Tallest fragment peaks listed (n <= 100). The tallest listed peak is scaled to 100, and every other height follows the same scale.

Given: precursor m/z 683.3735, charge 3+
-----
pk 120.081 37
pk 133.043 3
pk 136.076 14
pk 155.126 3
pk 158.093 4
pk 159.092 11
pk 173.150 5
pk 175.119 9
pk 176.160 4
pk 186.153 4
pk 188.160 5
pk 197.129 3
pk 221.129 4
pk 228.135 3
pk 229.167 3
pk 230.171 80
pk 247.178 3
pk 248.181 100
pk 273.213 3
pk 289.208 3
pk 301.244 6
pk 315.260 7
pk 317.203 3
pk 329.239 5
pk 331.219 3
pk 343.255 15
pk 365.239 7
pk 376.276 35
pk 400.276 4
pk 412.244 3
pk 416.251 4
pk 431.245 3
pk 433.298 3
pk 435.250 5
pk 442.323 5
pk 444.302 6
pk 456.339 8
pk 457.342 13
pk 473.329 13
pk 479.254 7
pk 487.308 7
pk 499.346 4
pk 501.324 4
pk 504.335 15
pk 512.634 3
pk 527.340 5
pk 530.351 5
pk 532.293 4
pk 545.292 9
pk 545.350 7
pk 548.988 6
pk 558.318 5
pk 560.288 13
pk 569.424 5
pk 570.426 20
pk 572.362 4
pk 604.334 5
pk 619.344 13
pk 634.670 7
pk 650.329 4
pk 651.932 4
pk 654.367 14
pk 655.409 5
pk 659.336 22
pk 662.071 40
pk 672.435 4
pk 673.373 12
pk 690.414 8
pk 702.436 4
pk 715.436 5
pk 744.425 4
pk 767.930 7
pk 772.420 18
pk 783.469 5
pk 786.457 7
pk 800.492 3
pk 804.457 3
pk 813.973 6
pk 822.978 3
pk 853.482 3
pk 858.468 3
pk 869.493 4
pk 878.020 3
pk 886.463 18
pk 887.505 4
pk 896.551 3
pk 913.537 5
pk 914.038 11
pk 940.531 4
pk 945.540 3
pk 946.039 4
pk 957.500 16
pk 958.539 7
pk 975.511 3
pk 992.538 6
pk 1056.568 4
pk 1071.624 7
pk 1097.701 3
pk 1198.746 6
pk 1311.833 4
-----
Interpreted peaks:
376.276	y1 +K[TMT6plex]
504.335	y2 +Q
690.414	y3 +W
804.457	y4 +N
992.538	y6 +TS
416.251	b1 +[TMT6plex]-W
545.292	b2 +E
659.336	b3 +N
772.420	b4 +L
886.463	b5 +N
957.500	b6 +A
1056.568	b7 +V
487.308	y2-17
975.511	y6-17
744.425	a4
858.468	a5
159.092	W immonium
230.171	whole tag
First choice: [TMT6plex]-WENLNAVTSNWQK[TMT6plex] (prob. 99%)
PTMs: a TMT 6/10/11-plex tag on the N-terminus and a TMT 6/10/11-plex tag on K13
Molecular formula: C87[13C]8H144N22[15N]2O26
Theoretical neutral mass: 2047.0893 Da
Precursor error: +4.6 ppm
Intensity explained: 30%
Bond coverage: 11 of 12
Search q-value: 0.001
From protein: Utrophin (Utrn, E9Q6R7)
Taxon: Mus musculus
Measured neutral mass: 2047.099 Da
Stretches of unproven order: T8-S9

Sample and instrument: The sample derives from Mus musculus. Recorded for this sample: material: spinal cord, Triton X-100 insoluble fraction; extract: 0.5% Triton X-100 insoluble fraction. Enzyme used for proteolysis: trypsin. Spectrometer: Orbitrap Fusion Lumos.